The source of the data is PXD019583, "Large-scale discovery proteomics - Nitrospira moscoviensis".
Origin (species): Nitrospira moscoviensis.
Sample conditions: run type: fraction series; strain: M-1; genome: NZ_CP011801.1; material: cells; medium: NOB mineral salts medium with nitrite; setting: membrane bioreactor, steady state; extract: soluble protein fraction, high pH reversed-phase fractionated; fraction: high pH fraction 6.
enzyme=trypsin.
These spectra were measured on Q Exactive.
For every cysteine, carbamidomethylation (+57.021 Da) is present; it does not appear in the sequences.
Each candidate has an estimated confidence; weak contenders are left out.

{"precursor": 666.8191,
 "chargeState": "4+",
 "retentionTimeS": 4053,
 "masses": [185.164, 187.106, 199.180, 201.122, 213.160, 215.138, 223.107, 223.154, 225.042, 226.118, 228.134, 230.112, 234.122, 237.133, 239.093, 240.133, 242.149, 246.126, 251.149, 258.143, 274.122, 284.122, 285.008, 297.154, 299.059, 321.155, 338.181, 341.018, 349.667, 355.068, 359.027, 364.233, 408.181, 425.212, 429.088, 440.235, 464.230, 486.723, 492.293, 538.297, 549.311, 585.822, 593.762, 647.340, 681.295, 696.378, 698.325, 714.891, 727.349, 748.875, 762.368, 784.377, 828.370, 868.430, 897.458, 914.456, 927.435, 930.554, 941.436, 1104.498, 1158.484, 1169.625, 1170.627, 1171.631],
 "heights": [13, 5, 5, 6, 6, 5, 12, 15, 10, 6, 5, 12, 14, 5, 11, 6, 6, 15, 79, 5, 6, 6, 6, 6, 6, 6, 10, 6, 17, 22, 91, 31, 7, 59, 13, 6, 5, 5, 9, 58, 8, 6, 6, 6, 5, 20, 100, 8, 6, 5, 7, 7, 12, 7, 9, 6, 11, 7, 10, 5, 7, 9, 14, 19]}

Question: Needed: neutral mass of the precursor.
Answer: Using (m/z − 1.00728) × 4, the mass is 2663.247 Da.

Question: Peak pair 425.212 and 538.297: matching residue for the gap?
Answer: With a residue mass of 113.084, leucine or isoleucine (L/I) matches the gap of 113.085.

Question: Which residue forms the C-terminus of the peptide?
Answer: Arginine, i.e. R.

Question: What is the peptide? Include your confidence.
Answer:
1. LHIQGFPTSNHYGATGDGLCLSYR (very strong, 99%)

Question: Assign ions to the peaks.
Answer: internal LS at 201.122 | a2 at 223.154 | internal GAT at 230.112 | internal IQ at 242.149 | internal LC-CO at 246.126 | b2 at 251.149 | internal LC at 274.122 | y2-NH3 at 321.155 | y2 at 338.181 | y5++ at 349.667 | b3 at 364.233 | y3-NH3 at 408.181 | y3 at 425.212 | b4 at 492.293 | y4 at 538.297 | b5 at 549.311 | y5-NH3 at 681.295 | b6 at 696.378 | y5 at 698.325 | b14++ at 762.368 | y7 at 868.430 | b18++ at 927.435
Probably mixed in: KWWPADLYLEGSDQHR (3+, m/z 667.66): y3 at 440.235 | b6 at 784.377 | b7 at 897.458 | y8 at 941.436 | y9 at 1104.498